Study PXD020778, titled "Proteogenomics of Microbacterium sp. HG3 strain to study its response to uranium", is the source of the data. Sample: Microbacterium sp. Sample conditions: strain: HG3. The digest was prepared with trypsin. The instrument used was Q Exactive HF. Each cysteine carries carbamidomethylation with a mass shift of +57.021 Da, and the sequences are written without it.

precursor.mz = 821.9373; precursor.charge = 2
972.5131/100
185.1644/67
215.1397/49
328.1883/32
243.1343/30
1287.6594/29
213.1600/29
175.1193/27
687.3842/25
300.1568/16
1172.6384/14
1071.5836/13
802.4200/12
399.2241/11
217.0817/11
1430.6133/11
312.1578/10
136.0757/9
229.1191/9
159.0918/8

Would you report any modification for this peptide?
No, none.

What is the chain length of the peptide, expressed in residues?
15 amino acid residues.

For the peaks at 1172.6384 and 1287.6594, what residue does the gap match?
Gap 115.0210: aspartate (D), residue mass 115.0269.

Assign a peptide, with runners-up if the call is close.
{"ELLDTVGLDQALAER": "99%"}

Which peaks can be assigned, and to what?
175.1193  y1
215.1397  a2
217.0817  DT internal
229.1191  LD internal
243.1343  b2
687.3842  y6
802.4200  y7
972.5131  y9
1071.5836  y10
1172.6384  y11
1287.6594  y12

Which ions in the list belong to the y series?
y1, y6, y7, y9, y10, y11 and y12.